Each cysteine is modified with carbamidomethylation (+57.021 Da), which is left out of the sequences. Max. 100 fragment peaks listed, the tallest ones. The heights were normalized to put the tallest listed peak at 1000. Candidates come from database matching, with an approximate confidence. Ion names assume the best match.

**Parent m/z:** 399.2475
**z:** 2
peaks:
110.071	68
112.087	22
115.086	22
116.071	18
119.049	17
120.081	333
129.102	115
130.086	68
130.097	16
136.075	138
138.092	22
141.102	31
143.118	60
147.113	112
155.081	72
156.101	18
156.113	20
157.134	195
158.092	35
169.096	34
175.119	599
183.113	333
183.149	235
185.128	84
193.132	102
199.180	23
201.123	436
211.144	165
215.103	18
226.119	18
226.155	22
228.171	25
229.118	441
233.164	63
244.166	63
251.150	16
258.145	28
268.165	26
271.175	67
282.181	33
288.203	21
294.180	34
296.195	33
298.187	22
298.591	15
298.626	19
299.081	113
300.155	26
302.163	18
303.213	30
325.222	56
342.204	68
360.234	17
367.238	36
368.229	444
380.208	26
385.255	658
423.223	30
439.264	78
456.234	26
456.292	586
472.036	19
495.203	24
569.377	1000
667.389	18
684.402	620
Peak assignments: {"175.119": "y1", "288.203": "y2", "385.255": "y3", "456.292": "y4", "569.377": "y5", "684.402": "y6", "229.118": "b2", "342.204": "b3", "158.092": "y1-NH3", "271.175": "y2-NH3", "368.229": "y3-NH3", "439.264": "y4-NH3", "201.123": "a2", "141.102": "internal-AP-CO", "157.134": "internal-LA-CO", "169.096": "internal-AP", "183.149": "internal-PI-CO", "185.128": "internal-LA", "211.144": "internal-PI", "282.181": "internal-LAP", "300.155": "internal-DLA", "112.087": "Imm-R-NH3"}
Candidates, best first: {"LDLAPIR": "confident, 99%"}
PTMs: none
Elemental formula: C36H64N10O10
Calculated monoisotopic mass: 796.4807 Da
Intensity explained: 71%
Species: Neurospora crassa

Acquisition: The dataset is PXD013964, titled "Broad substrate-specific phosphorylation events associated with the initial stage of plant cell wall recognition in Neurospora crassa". The sample was taken from Neurospora crassa. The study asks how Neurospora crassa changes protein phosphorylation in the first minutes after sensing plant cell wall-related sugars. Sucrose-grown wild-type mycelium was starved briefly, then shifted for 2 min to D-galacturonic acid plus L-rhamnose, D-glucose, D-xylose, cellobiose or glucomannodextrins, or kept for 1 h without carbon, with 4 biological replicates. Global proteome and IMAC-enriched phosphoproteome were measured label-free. Conditions of this sample: strain: FGSC 2489; genotype: wild type; medium: Vogel's salts, pre-grown on 2% sucrose; treatment: glucomannodextrins; dose: 2 mM; time: 2 minute. Digested with trypsin. Recorded on Q Exactive.